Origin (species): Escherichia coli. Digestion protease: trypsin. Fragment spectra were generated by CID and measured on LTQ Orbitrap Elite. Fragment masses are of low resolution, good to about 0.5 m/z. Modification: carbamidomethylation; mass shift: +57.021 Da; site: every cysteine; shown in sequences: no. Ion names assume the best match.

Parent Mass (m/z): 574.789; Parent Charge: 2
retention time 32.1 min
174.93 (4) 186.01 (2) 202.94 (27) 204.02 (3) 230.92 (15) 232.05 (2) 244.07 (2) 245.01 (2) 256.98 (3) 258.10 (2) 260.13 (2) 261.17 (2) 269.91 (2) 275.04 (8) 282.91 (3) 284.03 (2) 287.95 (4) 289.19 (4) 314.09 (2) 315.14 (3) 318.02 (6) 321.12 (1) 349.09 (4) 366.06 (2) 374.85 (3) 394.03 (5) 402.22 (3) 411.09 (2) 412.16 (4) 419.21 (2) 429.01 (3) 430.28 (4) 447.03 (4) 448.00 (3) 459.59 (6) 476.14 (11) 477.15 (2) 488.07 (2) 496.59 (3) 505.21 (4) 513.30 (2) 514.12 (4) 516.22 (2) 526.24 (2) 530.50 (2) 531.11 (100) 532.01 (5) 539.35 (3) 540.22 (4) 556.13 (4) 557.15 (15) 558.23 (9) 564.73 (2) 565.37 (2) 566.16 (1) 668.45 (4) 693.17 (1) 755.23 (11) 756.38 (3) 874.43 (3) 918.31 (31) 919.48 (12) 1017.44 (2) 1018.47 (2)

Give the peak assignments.
y2 (275.04) | y4 (505.21) | y6 (755.23) | y7 (918.31) | y7++ (459.59) | y8 (1017.44) | b2 (230.92) | b3 (394.03) | y2-H2O (256.98) | a2 (202.94) | y6 isotope (756.38) | y7 isotope (919.48) | y8 isotope (1018.47)

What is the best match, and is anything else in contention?
MVYSYTEKK
P(correct): 0.99

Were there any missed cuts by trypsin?
1, after K8.

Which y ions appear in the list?
y2, y4, y6, y7 and y8.